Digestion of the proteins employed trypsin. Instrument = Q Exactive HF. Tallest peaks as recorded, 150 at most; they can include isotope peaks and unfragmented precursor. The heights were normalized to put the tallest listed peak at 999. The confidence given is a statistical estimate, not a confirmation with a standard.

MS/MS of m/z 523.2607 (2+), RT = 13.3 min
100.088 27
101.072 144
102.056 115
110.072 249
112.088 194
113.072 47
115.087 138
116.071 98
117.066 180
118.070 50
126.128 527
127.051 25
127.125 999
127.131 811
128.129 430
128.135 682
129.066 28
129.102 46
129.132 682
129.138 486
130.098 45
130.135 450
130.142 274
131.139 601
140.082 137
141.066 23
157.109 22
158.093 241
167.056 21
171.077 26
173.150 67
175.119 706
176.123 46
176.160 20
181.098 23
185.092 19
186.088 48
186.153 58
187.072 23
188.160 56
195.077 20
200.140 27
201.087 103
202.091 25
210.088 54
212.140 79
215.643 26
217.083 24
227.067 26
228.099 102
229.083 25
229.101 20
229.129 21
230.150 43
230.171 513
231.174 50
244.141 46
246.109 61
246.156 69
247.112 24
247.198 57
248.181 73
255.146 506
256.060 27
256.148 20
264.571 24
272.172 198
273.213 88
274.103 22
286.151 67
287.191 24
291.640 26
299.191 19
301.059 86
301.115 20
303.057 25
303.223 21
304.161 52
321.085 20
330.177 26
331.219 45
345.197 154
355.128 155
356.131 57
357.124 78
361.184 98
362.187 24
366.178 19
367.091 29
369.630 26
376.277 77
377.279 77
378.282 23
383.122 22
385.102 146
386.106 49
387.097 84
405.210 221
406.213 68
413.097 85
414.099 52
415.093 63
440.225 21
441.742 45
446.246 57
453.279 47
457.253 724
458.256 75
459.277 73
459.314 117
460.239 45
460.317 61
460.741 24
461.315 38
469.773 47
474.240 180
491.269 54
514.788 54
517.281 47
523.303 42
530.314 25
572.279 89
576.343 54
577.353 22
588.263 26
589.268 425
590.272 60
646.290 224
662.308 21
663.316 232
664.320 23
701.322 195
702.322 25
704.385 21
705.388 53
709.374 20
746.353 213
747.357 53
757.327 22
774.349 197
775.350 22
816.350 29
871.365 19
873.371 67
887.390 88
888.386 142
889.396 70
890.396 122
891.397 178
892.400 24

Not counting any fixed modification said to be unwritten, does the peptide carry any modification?
Yes: a TMT 6/10/11-plex tag on the N-terminus.

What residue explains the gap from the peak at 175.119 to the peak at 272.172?
Here the gap is 97.053, a match for proline (P) with its residue mass of 97.053.

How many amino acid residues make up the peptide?
Residues: 7.

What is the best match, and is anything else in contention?
(tmt)-DEDGQPR
Probability correct: 99%
Next best: none

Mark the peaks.
reporter ion (127.125) | reporter ion (127.131) | y4 (457.253) | y1 (175.119) | reporter ion (128.135) | reporter ion (129.132) | reporter ion (131.139) | reporter ion (126.128) | tag ion (230.171) | y2-NH3 (255.146) | reporter ion (129.138) | reporter ion (130.135) | reporter ion (128.129) | b3 (589.268) | reporter ion (130.142) | y1-NH3 (158.093) | b4 (646.290) | a5 (746.353) | y2 (272.172) | b5 (774.349) | y6 (701.322) | R-NH3 immonium (112.088) | b2 (474.240) | b1 (345.197) | Q immonium (101.072) | E immonium (102.056) | y5 (572.279) | y4 iso1 (458.256) | b3 iso1 (590.272) | a2 (446.246) | a5 iso1 (747.357) | tag ion iso1 (231.174) | y1 iso1 (176.123) | y6 iso1 (702.322) | y1-H2O (157.109) | b5 iso1 (775.350) | b5-NH3 (757.327) | y4-NH3 (440.225) | y4++ (229.129) | y2-NH3 iso1 (256.148) | int DGQ (301.115)